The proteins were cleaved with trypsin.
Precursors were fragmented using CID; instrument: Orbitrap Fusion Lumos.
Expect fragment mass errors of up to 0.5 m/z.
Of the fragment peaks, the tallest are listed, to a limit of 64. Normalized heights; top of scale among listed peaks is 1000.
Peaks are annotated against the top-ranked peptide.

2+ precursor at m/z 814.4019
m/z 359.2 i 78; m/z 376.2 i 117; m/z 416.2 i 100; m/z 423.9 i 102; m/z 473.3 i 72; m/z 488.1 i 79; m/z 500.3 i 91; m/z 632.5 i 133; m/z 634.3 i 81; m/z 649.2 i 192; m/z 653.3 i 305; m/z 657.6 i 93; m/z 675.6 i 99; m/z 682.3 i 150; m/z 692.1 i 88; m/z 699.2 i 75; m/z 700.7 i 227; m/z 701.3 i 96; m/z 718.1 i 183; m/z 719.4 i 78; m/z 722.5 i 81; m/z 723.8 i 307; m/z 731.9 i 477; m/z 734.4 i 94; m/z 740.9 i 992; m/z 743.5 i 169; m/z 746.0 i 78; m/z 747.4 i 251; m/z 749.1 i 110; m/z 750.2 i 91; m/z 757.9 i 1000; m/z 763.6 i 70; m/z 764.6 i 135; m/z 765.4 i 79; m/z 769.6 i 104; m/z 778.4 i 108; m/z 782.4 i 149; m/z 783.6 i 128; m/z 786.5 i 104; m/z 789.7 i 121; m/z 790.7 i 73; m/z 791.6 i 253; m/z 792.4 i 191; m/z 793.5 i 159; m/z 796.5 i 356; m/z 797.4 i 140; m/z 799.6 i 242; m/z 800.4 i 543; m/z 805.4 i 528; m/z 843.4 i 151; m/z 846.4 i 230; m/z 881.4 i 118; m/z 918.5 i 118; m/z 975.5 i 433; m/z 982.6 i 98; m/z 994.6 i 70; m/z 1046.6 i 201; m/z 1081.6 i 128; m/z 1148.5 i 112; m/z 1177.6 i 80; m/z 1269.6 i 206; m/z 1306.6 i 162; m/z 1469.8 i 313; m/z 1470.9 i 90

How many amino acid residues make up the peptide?
Length: 12 residues.

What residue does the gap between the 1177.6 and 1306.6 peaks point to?
For a gap of 129.0, the match is glutamate (E), with residue mass 129.0.

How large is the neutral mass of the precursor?
Multiplying (m/z − 1.00728) by 2 gives a neutral mass of 1626.789 Da.

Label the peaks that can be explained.
653.3 = y5, 782.4 = y6 +E, 881.4 = y7 +V, 994.6 = y8 +I, 1081.6 = y9 +S, 1269.6 = y11 +GM, 359.2 = b1 +[TMT6plex]-E, 416.2 = b2 +G, 634.3 = b4 +MS, 747.4 = b5 +I, 846.4 = b6 +V, 975.5 = b7 +E, 1046.6 = b8 +A, 1177.6 = b9 +M, 1306.6 = b10 +E, 731.9 = b11^2 +R, 719.4 = a5, 805.4 = p-18^2

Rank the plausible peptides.
1. [TMT6plex]-EGMSIVEAMERF [0.99]

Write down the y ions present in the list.
y5, y6, y7, y8, y9 and y11.